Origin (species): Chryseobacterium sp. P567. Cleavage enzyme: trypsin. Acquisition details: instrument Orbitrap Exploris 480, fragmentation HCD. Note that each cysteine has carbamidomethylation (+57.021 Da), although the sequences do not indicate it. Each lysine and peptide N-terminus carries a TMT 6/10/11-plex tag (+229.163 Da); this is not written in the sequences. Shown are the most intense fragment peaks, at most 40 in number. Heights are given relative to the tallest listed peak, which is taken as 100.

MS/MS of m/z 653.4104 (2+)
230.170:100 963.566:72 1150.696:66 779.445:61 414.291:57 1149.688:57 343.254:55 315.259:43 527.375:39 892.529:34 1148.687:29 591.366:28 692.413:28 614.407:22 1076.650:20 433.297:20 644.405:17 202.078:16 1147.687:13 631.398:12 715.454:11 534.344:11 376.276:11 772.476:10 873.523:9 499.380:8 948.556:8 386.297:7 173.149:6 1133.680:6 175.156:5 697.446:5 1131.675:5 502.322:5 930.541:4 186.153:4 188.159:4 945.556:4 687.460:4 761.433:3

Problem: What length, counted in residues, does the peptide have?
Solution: It has 9 residues.

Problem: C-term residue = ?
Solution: Lysine, written K.

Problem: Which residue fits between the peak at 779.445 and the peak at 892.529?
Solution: The observed gap, 113.084, agrees with the residue mass of leucine or isoleucine (L/I), 113.084.

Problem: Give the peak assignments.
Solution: {"376.276": "y1", "433.297": "y2", "534.344": "y3", "591.366": "y4", "692.413": "y5", "779.445": "y6", "892.529": "y7", "963.566": "y8", "343.254": "b1", "414.291": "b2", "527.375": "b3", "614.407": "b4", "715.454": "b5", "772.476": "b6", "873.523": "b7", "930.541": "b8", "761.433": "y6-H2O", "945.556": "y8-H2O", "697.446": "b5-H2O", "315.259": "a1", "386.297": "a2", "499.380": "a3", "687.460": "a5", "644.405": "precursor-H2O(2+)", "230.170": "intact tag"}

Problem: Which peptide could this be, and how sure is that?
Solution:
- IALSTGTGK - 99%

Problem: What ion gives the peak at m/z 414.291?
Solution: The identity of the m/z 414.291 peak is b2: the first 2 residues (IA), charge 1+.

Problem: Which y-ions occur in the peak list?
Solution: y1, y2, y3, y4, y5, y6, y7 and y8.

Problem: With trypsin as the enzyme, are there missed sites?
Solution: None were missed.

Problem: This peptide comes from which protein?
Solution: GMP reductase (guaC, A0AAD0YX90, Chryseobacterium indologenes), residues 99 to 107 (shared; other genes: 1).